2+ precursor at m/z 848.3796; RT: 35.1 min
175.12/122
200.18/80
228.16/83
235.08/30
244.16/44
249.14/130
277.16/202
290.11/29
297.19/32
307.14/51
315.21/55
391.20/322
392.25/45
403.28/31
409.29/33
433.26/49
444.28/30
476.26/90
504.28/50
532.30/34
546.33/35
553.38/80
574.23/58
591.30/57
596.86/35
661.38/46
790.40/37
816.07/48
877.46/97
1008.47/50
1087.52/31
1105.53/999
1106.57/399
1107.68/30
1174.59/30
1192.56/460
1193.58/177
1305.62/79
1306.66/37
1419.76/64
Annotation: {"175.12": "y(1)", "249.14": "a(2)", "277.16": "b(2)", "290.11": "y(2)", "391.20": "b(3)", "392.25": "b(3) 13C", "403.28": "y(3)", "476.26": "a(4)", "504.28": "b(4)", "532.30": "y(4)", "553.38": "y(9)^2", "574.23": "b(5)-NH3", "591.30": "b(5)", "596.86": "y(10)^2", "661.38": "y(5)", "790.40": "y(6)", "877.46": "y(7)", "1008.47": "y(8)", "1087.52": "y(9)-H2O", "1105.53": "y(9)", "1106.57": "y(9) 13C", "1174.59": "y(10)-H2O", "1192.56": "y(10)", "1193.58": "y(10) 13C", "1305.62": "y(11)", "1306.66": "y(11) 13C", "1419.76": "y(12)"}
Best hit: FENLSPMSEEEIDR
Estimated confidence: 0.99
Mods: none
Elemental formula: C71H110N18O28S
Theoretical neutral mass: 1694.7458 Da
Error: -0.7 ppm
Intensity explained: 86%
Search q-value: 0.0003
Taxon: Ruminiclostridium cellulolyticum
Stretches of unproven order: F1-E2

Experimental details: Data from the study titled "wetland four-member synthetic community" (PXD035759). Sample conditions: organism: Ruminiclostridium cellulolyticum + Desulfovibrio vulgaris + Methanospirillum hungatei + Methanosaeta concilii; strain: H10 + Hildenborough + JF-1 + GP6; material: cells (quad-culture cell pellet); medium: modified VM medium with 10 g/L cellulose. Proteins were subjected to digestion with trypsin. Fragmentation: HCD; instrument: LTQ Orbitrap Elite. Fragments were measured at unit resolution, so match them within 0.5 m/z.